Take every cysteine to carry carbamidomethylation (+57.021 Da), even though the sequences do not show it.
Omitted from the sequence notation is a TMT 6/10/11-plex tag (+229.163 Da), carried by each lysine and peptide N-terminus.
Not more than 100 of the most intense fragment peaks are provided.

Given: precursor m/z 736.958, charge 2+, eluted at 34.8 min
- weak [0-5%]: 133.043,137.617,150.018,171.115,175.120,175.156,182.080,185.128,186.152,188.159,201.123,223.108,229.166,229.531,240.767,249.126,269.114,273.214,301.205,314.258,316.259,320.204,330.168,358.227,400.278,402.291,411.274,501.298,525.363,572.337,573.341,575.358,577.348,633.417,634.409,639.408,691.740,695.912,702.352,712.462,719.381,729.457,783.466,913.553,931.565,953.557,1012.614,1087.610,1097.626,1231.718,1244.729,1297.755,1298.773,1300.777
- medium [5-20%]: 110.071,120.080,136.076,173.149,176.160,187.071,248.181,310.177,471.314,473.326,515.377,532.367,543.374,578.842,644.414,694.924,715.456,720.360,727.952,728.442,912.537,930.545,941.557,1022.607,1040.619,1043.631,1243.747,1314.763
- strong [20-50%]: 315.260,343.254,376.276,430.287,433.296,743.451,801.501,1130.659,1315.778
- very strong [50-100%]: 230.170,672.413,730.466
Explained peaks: 230.170 intact tag, 730.466 y5, 672.413 b4, 743.451 b5, 801.501 y6, 343.254 b1, 430.287 b2, 433.296 y2, 315.260 a1, 376.276 y1, 1130.659 y9, 543.374 b3, 532.367 y3, 930.545 y7, 644.414 a4, 941.557 b7, 1040.619 b8, 715.456 a5, 727.952 precursor-H2O 2+, 1043.631 y8, 515.377 a3, 1022.607 b8-H2O, 728.442 precursor-NH3 2+, 912.537 y7-H2O, 525.363 b3-H2O, 633.417 y4, 913.553 a7, 201.123 int(SL), 1097.626 b9, 402.291 a2, 712.462 y5-H2O, 330.168 int(SLE)
Possible peptides:
* LSLEAPTVGK (0.99)
Elemental formula: C61[13C]8H119N13[15N]2O19 | Monoisotopic mass: 1471.9016 Da | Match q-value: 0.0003 | Protein match: Seizure protein 6 homolog (SEZ6, Q53EL9) | Protein positions: 20-29 | Organism: Homo sapiens | Measured neutral mass: 1471.901 Da | Peptide ends: one end was not made by the enzyme

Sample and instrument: Taxonomy: Homo sapiens. Sample conditions: material: vitreous humor. Cleavage enzyme: trypsin. Acquired on Orbitrap Exploris 480 with HCD.